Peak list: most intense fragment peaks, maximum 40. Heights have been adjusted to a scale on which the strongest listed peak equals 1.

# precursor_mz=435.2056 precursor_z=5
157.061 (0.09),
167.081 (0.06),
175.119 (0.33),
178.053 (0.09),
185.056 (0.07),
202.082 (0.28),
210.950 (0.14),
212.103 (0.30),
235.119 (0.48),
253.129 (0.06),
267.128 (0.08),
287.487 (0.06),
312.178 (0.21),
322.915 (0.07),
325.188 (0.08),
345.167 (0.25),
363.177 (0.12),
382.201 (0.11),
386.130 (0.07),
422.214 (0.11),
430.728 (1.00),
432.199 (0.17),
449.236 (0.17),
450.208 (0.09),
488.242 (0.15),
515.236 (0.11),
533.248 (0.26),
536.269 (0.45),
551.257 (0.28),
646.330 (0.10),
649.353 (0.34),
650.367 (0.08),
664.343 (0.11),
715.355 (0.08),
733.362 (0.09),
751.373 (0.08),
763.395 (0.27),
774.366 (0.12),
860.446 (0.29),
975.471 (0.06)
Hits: {"HPQSTLSNSNMDPNLSHHR": 0.99}
Monoisotopic mass: 2170.9926 Da
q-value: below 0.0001
Measured neutral mass: 2170.992 Da
Order taken from the database: H1-P2, N8-M11
What each peak is: 430.728 -> y7 2+ | 235.119 -> b2 | 536.269 -> y4 | 649.353 -> y5 | 175.119 -> y1 | 212.103 -> int(PN) | 860.446 -> y7 | 202.082 -> int(SN) | 551.257 -> b5 | 763.395 -> y6 | 533.248 -> b5-H2O | 345.167 -> b3-H2O | 312.178 -> y2 | 449.236 -> y3 | 432.199 -> b4-H2O | 488.242 -> y8 2+ | 363.177 -> b3 | 664.343 -> b6 | 422.214 -> y7-NH3 2+ | 382.201 -> y6 2+ | 646.330 -> b6-H2O | 450.208 -> b4 | 733.362 -> b7-H2O | 267.128 -> b5-H2O 2+ | 325.188 -> int(PNL) | 751.373 -> b7 | 287.487 -> y7 3+ | 975.471 -> y8

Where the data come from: The sample is from Arabidopsis thaliana. Digestion enzyme: trypsin.